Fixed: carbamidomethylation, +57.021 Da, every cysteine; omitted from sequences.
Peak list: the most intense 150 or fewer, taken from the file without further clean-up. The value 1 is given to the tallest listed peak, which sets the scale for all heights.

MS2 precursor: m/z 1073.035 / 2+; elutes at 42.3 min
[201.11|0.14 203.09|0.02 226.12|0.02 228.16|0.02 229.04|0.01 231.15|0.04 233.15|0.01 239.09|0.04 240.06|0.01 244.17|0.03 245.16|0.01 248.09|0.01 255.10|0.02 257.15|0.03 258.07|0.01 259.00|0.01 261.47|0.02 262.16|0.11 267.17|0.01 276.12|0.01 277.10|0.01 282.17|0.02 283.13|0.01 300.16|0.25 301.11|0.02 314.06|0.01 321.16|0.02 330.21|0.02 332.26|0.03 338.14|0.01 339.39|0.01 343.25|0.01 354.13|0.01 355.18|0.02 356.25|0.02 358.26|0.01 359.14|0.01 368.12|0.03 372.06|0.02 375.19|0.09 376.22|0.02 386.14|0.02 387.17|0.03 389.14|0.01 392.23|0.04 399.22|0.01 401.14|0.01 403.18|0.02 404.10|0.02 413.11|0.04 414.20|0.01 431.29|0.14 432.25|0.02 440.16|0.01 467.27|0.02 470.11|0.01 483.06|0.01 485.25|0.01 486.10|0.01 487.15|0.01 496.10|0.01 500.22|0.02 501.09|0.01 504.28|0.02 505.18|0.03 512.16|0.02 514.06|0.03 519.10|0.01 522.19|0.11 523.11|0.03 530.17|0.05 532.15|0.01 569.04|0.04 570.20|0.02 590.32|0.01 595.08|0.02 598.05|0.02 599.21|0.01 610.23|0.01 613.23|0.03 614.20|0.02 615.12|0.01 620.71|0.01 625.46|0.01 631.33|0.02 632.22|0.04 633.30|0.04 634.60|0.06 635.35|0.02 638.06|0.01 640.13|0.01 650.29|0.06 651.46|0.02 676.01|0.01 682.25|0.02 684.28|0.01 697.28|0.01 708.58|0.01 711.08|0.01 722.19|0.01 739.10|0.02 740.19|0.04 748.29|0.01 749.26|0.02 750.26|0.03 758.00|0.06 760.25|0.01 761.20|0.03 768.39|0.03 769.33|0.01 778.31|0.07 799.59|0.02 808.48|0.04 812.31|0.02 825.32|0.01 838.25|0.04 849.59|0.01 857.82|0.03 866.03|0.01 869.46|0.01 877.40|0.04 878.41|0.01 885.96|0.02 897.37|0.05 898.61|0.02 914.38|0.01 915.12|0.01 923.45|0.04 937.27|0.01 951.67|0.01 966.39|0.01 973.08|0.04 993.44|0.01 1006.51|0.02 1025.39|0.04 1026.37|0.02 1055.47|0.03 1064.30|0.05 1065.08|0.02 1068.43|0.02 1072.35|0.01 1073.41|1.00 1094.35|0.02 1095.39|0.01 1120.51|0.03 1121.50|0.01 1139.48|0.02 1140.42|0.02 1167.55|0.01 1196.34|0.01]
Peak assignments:
y2 +DK: 262.16
y3 +L: 375.19
y4 +F: 522.19
y5 +Q: 650.29
y6 +Q: 778.31
y7 +V: 877.40
y8 +E: 1006.51
y9 +N: 1120.51
y12^2 +HEQ: 758.00
y13^2 +T: 808.48
y14^2 +V: 857.82
y15^2 +M: 923.45
y16^2 +V: 973.08
b2 +TV: 201.11
b3 +V: 300.16
b4 +M: 431.29
b5 +V: 530.17
b6 +T: 631.33
b7 +H: 768.39
b8 +E: 897.37
b9 +Q: 1025.39
b10 +N: 1139.48
y4-NH3: 505.18
y5-NH3: 633.30
b3-H2O: 282.17
b4-H2O: 413.11
b5-H2O: 512.16
b6-H2O: 613.23
b7-H2O: 750.26
a4: 403.18
a8: 869.46
y3 M+1: 376.22
b4-H2O M+1: 414.20
b4 M+1: 432.25
y4 M+1: 523.11
b6-H2O M+1: 614.20
y5 M+1: 651.46
b7 M+1: 769.33
y7 M+1: 878.41
b9 M+1: 1026.37
Leading candidate: TVVMVTHEQNEVQQFLDK - confident, 99%
Modified residues: none
Matched intensity: 39%
Protein: High-affinity zinc uptake system ATP-binding protein ZnuC (znuC, O34946)
Measured neutral mass: 2144.055 Da

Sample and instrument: Taxonomy: Bacillus subtilis subsp. subtilis NCIB 3610 = ATCC 6051 = DSM 10. The protein sample was treated with trypsin for digestion. Note that fragmentation was by HCD. Fragments were measured at unit resolution, so match them within 0.5 m/z.